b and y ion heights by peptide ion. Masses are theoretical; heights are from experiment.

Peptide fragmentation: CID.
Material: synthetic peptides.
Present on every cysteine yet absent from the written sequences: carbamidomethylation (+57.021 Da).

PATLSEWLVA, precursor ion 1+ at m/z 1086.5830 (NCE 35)
- 383.229[20] (b4)
- 470.261[30] (b5)
- 599.304[80] (b6)
- 785.383[190] (b7)
- 898.467[420] (b8)
- 997.535[1000] (b9)

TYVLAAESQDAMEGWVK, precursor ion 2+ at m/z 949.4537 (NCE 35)
- 246.181[10] (y2)
- 364.187[110] (b3)
- 432.261[40] (y3)
- 477.271[70] (b4)
- 489.282[200] (y4)
- 548.308[170] (b5)
- 618.325[190] (y5)
- 619.345[190] (b6)
- 675.803[30] (y12^2+)
- 711.322[30] (y13^2+)
- 748.388[260] (b7)
- 749.365[210] (y6)
- 767.864[220] (y14^2+)
- 817.398[350] (y15^2+)
- 820.402[200] (y7)
- 835.420[330] (b8)
- 898.930[20] (y16^2+)
- 935.429[370] (y8)
- 963.478[100] (b9)
- 1063.488[10] (y9)
- 1078.505[130] (b10)
- 1149.542[120] (b11)
- 1150.520[1000] (y10)
- 1279.562[590] (y11)
- 1280.583[290] (b12)
- 1350.599[750] (y12)
- 1409.625[180] (b13)
- 1421.637[400] (y13)
- 1466.647[70] (b14)
- 1534.721[140] (y14)
- 1633.789[30] (y15)
- 1652.726[190] (b15)
- 1751.795[180] (b16)

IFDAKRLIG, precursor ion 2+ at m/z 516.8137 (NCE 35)
- 261.160[170] (b2)
- 288.163[30] (b5^2+)
- 293.705[40] (y5^2+)
- 329.224[150] (y6^2+)
- 376.187[360] (b3)
- 386.737[610] (y7^2+)
- 422.756[20] (b7^2+)
- 447.224[130] (b4)
- 458.309[660] (y4)
- 460.272[1000] (y8^2+)
- 479.298[20] (b8^2+)
- 575.319[60] (b5)
- 586.404[440] (y5)
- 657.441[410] (y6)
- 772.468[850] (y7)
- 919.536[80] (y8)

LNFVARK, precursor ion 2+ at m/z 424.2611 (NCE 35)
- 147.113[30] (y1)
- 228.134[470] (b2)
- 303.214[50] (y2)
- 310.698[130] (y5^2+)
- 351.208[30] (b6^2+)
- 367.719[500] (y6^2+)
- 374.251[350] (y3)
- 375.203[270] (b3)
- 473.319[520] (y4)
- 474.271[140] (b4)
- 620.388[1000] (y5)
- 701.409[90] (b6)
- 734.431[100] (y6)

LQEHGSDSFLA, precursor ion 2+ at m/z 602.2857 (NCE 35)
- 203.139[60] (y2)
- 242.150[30] (b2)
- 350.207[10] (y3)
- 437.239[20] (y4)
- 501.220[270] (b9^2+)
- 508.251[10] (b4)
- 557.762[1000] (b10^2+)
- 652.305[20] (b6)
- 767.332[40] (b7)
- 854.364[40] (b8)
- 962.421[20] (y9)
- 1001.432[390] (b9)

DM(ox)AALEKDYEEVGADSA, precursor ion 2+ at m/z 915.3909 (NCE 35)
- 292.114[20] (y3)
- 334.107[40] (b3)
- 363.151[10] (y4)
- 405.144[30] (b4)
- 420.173[270] (y5)
- 518.228[70] (b5)
- 519.241[200] (y6)
- 647.271[120] (b6)
- 648.284[160] (y7)
- 656.274[120] (b11^2+)
- 705.808[260] (b12^2+)
- 713.323[30] (y13^2+)
- 734.319[210] (b13^2+)
- 748.841[10] (y14^2+)
- 769.838[420] (b14^2+)
- 775.365[70] (b7)
- 777.326[90] (y8)
- 784.360[30] (y15^2+)
- 827.351[370] (b15^2+)
- 857.877[150] (y16^2+)
- 870.867[730] (b16^2+)
- 890.392[80] (b8)
- 940.389[40] (y9)
- 1053.456[170] (b9)
- 1055.416[50] (y10)
- 1182.498[300] (b10)
- 1183.511[230] (y11)
- 1311.541[360] (b11)
- 1312.554[240] (y12)
- 1410.609[1000] (b12)
- 1425.638[40] (y13)
- 1467.631[110] (b13)
- 1496.675[10] (y14)
- 1538.668[100] (b14)
- 1567.712[10] (y15)

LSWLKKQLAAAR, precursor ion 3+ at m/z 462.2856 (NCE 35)
- 159.100[61] (y3^2+)
- 175.119[31] (y1)
- 201.123[102] (b2)
- 246.156[41] (y2)
- 315.190[20] (y6^2+)
- 317.193[143] (y3)
- 379.238[82] (y7^2+)
- 387.203[51] (b3)
- 388.230[296] (y4)
- 443.285[347] (y8^2+)
- 499.313[469] (b8^2+)
- 500.287[276] (b4)
- 501.314[235] (y5)
- 534.832[51] (b9^2+)
- 570.350[20] (b10^2+)
- 592.867[1000] (y10^2+)
- 605.869[10] (b11^2+)
- 628.382[61] (b5)
- 629.373[102] (y6)
- 636.383[510] (y11^2+)
- 756.477[61] (b6)
- 757.468[102] (y7)
- 884.535[10] (b7)
- 885.563[20] (y8)

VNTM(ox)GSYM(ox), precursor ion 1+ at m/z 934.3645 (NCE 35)
- 329.117[28] (y2)
- 462.202[111] (b4)
- 473.170[208] (y4)
- 519.223[194] (b5)
- 606.255[264] (b6)
- 620.205[264] (y5)
- 721.253[1000] (y6)
- 769.319[528] (b7)
- 835.296[111] (y7)

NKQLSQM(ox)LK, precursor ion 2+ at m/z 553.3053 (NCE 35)
- 242.648[19] (b4^2+)
- 243.145[423] (b2)
- 260.197[58] (y2)
- 371.204[269] (b3)
- 407.232[115] (y3)
- 423.711[58] (b7^2+)
- 480.253[38] (b8^2+)
- 484.288[212] (b4)
- 496.284[250] (y8^2+)
- 535.291[269] (y4)
- 571.320[58] (b5)
- 622.323[635] (y5)
- 699.378[58] (b6)
- 735.407[961] (y6)
- 846.414[327] (b7)
- 863.466[1000] (y7)
- 959.498[115] (b8)

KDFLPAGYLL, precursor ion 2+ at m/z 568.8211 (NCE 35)
- 244.129[30] (b2)
- 245.186[150] (y2)
- 391.198[30] (b3)
- 408.249[20] (y3)
- 465.271[30] (y4)
- 503.274[700] (b9^2+)
- 504.282[1000] (b4)
- 536.308[40] (y5)
- 601.334[20] (b5)
- 633.361[680] (y6)
- 672.372[50] (b6)
- 729.393[40] (b7)
- 746.445[30] (y7)
- 892.456[460] (b8)
- 893.513[170] (y8)
- 1005.540[300] (b9)

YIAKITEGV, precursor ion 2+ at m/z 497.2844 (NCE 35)
- 175.108[30] (y2)
- 277.155[310] (b2)
- 304.150[20] (y3)
- 348.192[30] (b3)
- 405.198[20] (y4)
- 438.745[30] (b8^2+)
- 476.287[30] (b4)
- 518.282[30] (y5)
- 589.371[30] (b5)
- 646.377[60] (y6)
- 690.419[60] (b6)
- 717.414[1000] (y7)
- 819.461[90] (b7)
- 830.498[20] (y8)
- 876.483[50] (b8)

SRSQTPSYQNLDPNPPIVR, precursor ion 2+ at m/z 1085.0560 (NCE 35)
- 581.377[30] (y5)
- 792.473[1000] (y7)
- 794.871[20] (b14^2+)
- 1377.639[950] (b12)
- 1588.735[20] (b14)
- 1609.833[10] (y14)